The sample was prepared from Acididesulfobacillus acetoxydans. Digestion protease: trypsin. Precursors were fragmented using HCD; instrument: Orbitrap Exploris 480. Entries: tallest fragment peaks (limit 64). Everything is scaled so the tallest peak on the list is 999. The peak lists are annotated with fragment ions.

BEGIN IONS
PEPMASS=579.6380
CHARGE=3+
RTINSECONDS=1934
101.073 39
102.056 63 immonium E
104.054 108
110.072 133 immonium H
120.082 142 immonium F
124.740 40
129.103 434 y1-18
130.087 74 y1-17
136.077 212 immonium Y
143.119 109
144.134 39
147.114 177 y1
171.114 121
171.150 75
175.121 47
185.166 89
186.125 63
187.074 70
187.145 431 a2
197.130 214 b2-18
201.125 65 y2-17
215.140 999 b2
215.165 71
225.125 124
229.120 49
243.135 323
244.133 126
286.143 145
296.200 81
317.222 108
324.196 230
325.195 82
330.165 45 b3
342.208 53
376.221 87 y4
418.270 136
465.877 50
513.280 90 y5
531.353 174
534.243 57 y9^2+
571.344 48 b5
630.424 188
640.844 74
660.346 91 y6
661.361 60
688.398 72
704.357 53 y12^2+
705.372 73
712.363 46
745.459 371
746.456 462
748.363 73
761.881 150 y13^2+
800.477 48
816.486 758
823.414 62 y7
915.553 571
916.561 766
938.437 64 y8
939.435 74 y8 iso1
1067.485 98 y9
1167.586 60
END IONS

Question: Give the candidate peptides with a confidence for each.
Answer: TLDKLVEDYFHSAAK
Probability correct: 99%

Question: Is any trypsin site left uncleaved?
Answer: 1: after K4.

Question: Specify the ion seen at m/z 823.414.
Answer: It is y7 at m/z 823.414: the last 7 residues (YFHSAAK), charge 1+.

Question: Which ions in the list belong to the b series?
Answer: b2, b3 and b5.